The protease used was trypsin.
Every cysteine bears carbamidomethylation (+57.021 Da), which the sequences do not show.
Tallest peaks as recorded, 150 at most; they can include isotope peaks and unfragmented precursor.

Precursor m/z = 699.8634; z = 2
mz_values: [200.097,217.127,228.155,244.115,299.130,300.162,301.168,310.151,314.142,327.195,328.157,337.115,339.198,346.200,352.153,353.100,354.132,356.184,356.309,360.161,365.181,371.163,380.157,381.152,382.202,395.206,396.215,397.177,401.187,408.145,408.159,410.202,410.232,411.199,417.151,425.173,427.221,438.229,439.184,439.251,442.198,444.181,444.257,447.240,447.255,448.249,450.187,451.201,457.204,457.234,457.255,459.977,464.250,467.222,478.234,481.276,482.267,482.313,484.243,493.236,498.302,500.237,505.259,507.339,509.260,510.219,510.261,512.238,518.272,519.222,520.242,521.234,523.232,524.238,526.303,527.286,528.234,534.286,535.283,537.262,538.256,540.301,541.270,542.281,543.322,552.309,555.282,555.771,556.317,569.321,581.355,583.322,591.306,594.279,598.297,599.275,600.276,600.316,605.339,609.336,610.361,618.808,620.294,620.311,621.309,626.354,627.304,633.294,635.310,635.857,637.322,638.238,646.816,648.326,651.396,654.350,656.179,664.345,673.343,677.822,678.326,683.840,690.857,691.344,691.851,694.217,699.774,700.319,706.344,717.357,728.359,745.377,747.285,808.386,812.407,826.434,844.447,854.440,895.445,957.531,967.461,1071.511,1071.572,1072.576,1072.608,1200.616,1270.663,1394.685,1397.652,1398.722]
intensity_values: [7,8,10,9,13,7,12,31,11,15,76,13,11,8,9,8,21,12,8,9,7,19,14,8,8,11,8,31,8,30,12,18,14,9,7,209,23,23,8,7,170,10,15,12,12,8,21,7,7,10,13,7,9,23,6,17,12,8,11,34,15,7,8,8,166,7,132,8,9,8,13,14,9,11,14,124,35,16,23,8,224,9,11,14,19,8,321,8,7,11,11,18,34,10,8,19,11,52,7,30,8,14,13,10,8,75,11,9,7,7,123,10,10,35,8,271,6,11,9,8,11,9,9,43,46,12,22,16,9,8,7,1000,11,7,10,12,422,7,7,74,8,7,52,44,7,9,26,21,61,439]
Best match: not identified